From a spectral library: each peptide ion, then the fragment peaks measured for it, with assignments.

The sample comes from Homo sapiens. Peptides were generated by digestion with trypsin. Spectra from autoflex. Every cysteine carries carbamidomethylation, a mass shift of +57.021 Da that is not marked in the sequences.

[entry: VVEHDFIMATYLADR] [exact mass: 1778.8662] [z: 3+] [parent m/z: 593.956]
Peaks
(195.132, 13%)  (233.131, 15%) [b4^2+]  (290.155, 11%)  (310.175, 22%) [b3-18]  (319.160, 11%)
(334.163, 14%)  (361.181, 12%) [y3]  (422.190, 12%)  (425.705, 13%)  (431.194, 12%)
(437.241, 13%)  (442.114, 12%)  (457.234, 11%) [y4-17]  (474.258, 31%)  (474.274, 33%) [y4]
(475.269, 18%)  (483.192, 12%)  (511.196, 10%)  (524.259, 14%)  (531.777, 19%)
(541.928, 13%)  (553.544, 11%)  (559.790, 10%)  (560.604, 12%)  (560.791, 11%)
(572.281, 13%) [b10^2+]  (572.617, 33%)  (580.273, 48%) [b5]  (581.267, 12%)  (588.294, 32%) [parent-17^3+]
(637.327, 100%) [y5]  (645.802, 13%)  (646.307, 37%)  (654.315, 13%)  (674.282, 12%)
(677.929, 13%)  (695.029, 11%)  (695.820, 10%)  (699.339, 15%)  (700.361, 11%)
(703.826, 30%)  (717.844, 11%) [y12-18^2+]  (727.339, 49%) [b6]  (732.384, 20%)  (738.378, 76%) [y6]
(748.842, 11%)  (751.352, 12%)  (759.860, 49%)  (774.868, 10%)  (791.384, 10%) [y13^2+]
(791.398, 11%) [y7-18]  (793.408, 11%)  (809.417, 44%) [y7]  (812.439, 12%)  (821.390, 17%)
(833.424, 21%)  (840.428, 79%) [b7]  (866.405, 11%)  (940.456, 32%) [y8]  (941.480, 10%)
(971.460, 28%) [b8]  (1042.494, 18%) [b9]  (1096.477, 16%)  (1125.542, 19%) [b10-18]
Assignment confidence: very strong, 99%

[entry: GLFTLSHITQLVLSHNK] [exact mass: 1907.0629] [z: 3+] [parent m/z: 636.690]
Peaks
(233.165, 11%)  (261.155, 10%) [y2]  (288.171, 5%)  (332.203, 5%)  (333.197, 8%)
(350.174, 5%)  (358.137, 5%)  (398.209, 10%) [y3]  (413.692, 5%)  (446.280, 6%)
(466.684, 5%)  (485.248, 11%) [y4]  (493.254, 7%)  (496.229, 5%)  (531.311, 5%)
(542.293, 9%)  (553.258, 14%)  (574.323, 10%)  (580.320, 8%) [y5-18]  (585.334, 5%)
(588.302, 8%)  (598.328, 33%) [y5]  (627.330, 5%)  (638.327, 9%)  (644.398, 5%)
(645.359, 6%)  (645.380, 6%) [y11^2+]  (660.746, 5%)  (680.269, 5%)  (680.379, 11%) [y6-17]
(688.881, 14%) [y12^2+]  (697.399, 22%) [y6]  (706.380, 15%)  (708.397, 6%)  (713.293, 50%)
(713.882, 6%)  (714.290, 56%)  (728.357, 5%)  (745.421, 8%) [y13^2+]  (745.937, 6%)
(746.941, 11%)  (795.944, 32%) [y14^2+]  (797.443, 8%)  (803.404, 6%)  (810.479, 15%) [y7]
(826.371, 72%)  (827.376, 100%)  (869.483, 36%) [b8]  (869.972, 9%)  (870.988, 11%)
(881.971, 5%)  (892.523, 7%)  (903.494, 6%)  (915.507, 6%)  (929.494, 8%)
(939.458, 36%)  (940.458, 56%)  (1012.460, 7%)  (1039.582, 8%) [y9]  (1042.587, 7%)
(1086.531, 12%)  (1087.537, 87%)  (1089.520, 6%)  (1102.634, 5%)
Assignment confidence: very strong, 99%

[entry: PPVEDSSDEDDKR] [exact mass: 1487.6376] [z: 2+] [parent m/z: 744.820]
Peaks
(289.161, 12%)  (302.506, 8%)  (303.212, 100%) [y2]  (326.171, 8%) [int PVE]  (424.228, 17%)
(425.253, 12%)  (464.257, 10%)  (479.245, 23%)  (479.272, 9%)  (501.190, 12%)
(518.261, 12%)  (531.250, 11%)  (533.259, 9%) [y4]  (534.272, 10%)  (537.237, 14%)
(539.250, 12%)  (542.222, 13%)  (547.256, 16%)  (559.211, 17%)  (567.238, 10%)
(603.233, 10%)  (624.251, 11%)  (627.227, 11%)  (647.768, 13%) [y11^2+]  (651.806, 23%)
(653.265, 10%)  (662.304, 10%) [y5]  (675.331, 8%)  (691.304, 10%)  (696.244, 11%)
(696.300, 100%) [y12^2+]  (703.833, 17%)  (724.258, 11%)  (728.339, 15%)  (735.820, 27%) [parent-18^2+]
(736.311, 44%) [parent-17^2+]  (736.850, 27%)  (737.350, 52%)  (737.839, 11%)  (747.152, 8%)
(747.732, 11%)  (749.231, 9%)  (827.324, 10%)  (827.344, 28%) [b8]  (848.321, 9%)
(887.499, 10%)  (939.535, 10%)  (951.392, 19%) [y8]  (953.373, 12%)  (1049.450, 10%)
(1051.444, 9%)  (1071.423, 10%) [b10]  (1072.420, 15%)  (1090.386, 9%)  (1150.449, 8%)
(1186.434, 9%) [b11]  (1187.413, 9%)  (1187.434, 15%)  (1188.457, 12%)  (1195.478, 14%) [y10]
(1296.544, 9%) [b12-18]  (1314.482, 10%)  (1314.500, 9%)  (1361.565, 8%)
Assignment confidence: very strong, 99%